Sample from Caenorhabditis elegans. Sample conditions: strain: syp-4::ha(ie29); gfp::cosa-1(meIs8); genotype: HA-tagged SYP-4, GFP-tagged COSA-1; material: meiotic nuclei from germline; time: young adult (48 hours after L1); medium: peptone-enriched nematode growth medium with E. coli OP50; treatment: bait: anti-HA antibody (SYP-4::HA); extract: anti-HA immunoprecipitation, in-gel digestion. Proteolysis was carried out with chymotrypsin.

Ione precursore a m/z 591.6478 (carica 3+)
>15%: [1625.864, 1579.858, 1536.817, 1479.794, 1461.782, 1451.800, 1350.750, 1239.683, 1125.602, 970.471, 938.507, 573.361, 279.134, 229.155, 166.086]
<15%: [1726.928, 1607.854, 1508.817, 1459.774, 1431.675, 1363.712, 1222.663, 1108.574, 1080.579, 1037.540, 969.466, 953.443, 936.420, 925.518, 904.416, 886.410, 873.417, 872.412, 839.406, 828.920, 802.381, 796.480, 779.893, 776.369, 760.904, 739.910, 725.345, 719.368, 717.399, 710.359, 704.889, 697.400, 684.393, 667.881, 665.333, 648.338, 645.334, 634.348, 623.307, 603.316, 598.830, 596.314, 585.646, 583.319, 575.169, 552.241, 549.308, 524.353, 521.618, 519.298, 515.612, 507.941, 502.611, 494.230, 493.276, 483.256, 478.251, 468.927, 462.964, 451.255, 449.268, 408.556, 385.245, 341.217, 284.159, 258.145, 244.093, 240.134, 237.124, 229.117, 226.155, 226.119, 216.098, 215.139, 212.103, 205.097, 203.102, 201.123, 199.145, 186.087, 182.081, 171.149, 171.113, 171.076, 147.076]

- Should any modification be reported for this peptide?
  Modifications to report: none.

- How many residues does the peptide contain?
  A total of 16 residues.

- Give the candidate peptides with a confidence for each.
  1. VVDRAVREEAPKEGAF - very strong

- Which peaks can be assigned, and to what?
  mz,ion
166.086,y1
237.124,y2
648.338,y6
719.368,y7
1459.774,y13
199.145,b2
796.480,b7
925.518,b8
1125.602,b10
1222.663,b11
1350.750,b12
1479.794,b13
1536.817,b14
1607.854,b15
828.920,y15-NH3^2
1037.540,b9-NH3
1108.574,b10-NH3
603.316,b11-NH3^2
1461.782,b13-H2O
171.149,a2
1451.800,a13
1508.817,a14
1579.858,a15
585.646,precursor-H2O^3
483.256,internal PKEGA

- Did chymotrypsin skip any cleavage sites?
  It has none.

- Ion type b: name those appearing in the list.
  b2, b7, b8, b10, b11, b12, b13, b14 and b15.